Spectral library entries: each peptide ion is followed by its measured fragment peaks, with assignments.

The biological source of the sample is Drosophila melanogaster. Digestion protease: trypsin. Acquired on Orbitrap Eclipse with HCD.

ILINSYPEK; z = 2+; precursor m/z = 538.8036
110.071 8
111.044 9
113.059 23
119.070 9
120.081 28
129.054 33
129.091 7
129.102 29 y1-H2O
131.070 81
133.086 15
136.076 22 Y immonium
143.070 8
143.118 8
147.101 23
147.113 13 y1
149.045 18
149.081 61
155.070 7
159.076 16
159.091 14
161.117 7
167.055 28
167.091 11
169.052 9
173.128 15
175.119 10
183.113 10
186.087 7
187.071 7
187.096 15
195.113 16
199.180 48 a2
205.107 22
223.063 11
223.117 26
227.103 7
227.175 24 b2
239.094 7
241.128 9
279.144 13
281.052 17
283.049 17
297.155 13
299.062 86
301.059 100
334.195 8
346.974 14
359.029 9
361.027 14
373.208 47 y3
415.036 8
416.036 13
417.035 45
481.262 11
496.277 29
505.105 17
520.088 7
521.292 8
536.793 7
545.828 13
732.380 11
737.346 27 y6
850.429 53 y7
963.513 12 y8
P(correct): 0.99

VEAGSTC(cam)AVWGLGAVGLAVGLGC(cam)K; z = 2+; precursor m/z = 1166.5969
159.091 10 W immonium
168.065 15
173.128 9
186.076 13
201.123 7 a2
204.086 36
223.107 14
228.134 9 int(GLG)
229.118 14 b2
242.150 7 int(LGA)
251.102 9
258.091 8
303.177 24
307.144 15 y2
331.143 17 int(C(cam)AV)
334.139 30
352.150 21
364.165 38 y3
371.174 7
398.239 13
410.169 7
477.248 18 y4
485.252 9
509.234 9
532.247 16
534.270 84 y5
558.232 8
568.344 10
629.268 10
633.338 51 y6
647.280 10
659.241 7
704.374 53 y7
719.315 9
741.304 8
754.420 7
758.312 13 b8-H2O
776.324 13 b8
817.457 13 y8
825.457 9
857.381 7 b9-H2O
874.480 68 y9
875.392 9 b9
876.390 9 b9 M+1
973.550 29 y10
1044.580 9 y11
1045.587 10 y11 M+1
1101.605 42 y12
1102.608 55 y12 M+1
1214.691 19 y13
1215.690 19 y13 M+1
1232.571 7
1271.711 55 y14
1272.713 71 y14 M+1
1453.243 7
1457.789 49 y15
1458.792 100
1504.232 9
1512.240 17
1556.855 8 y16
1557.861 21
1614.269 8
1628.898 18
1789.921 8
P(correct): 0.99

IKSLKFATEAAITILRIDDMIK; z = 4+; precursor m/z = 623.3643
169.133 11
171.112 8
173.128 17
193.097 17
197.128 17
207.112 12
232.074 10
232.111 12
240.133 9
242.185 18 b2
260.196 9 y2
310.175 9
329.218 10 b3
344.196 18
356.160 29
384.155 30
391.237 19 y3
409.219 9
443.229 7
457.244 24
476.286 14 int(SLKF)
506.264 13 y4
531.223 48
547.323 10
579.323 8
609.349 24 y10++
644.307 34
653.365 100
665.890 24 y11++
683.717 15 y18+++
688.889 12
701.409 24 y12++
711.136 14
711.387 8
715.344 53
718.923 9
736.927 35 y13++
745.425 12
750.158 8
750.418 29 y20+++
752.432 28
769.355 18
786.381 45
793.121 21 y21+++
801.450 17 y14++
818.470 13
827.460 11
851.972 22 y15++
885.455 7
887.491 32 y16++
910.152 16
912.463 34
930.016 8
947.844 15
952.022 8 y17-H2O++
961.024 48 y17++
983.500 31
1003.558 8 y8
1011.579 8
1025.070 7 y18++
1050.603 8 b19++
1116.634 14 y9
1217.691 17 y10
1330.776 7 y11
P(correct): 0.99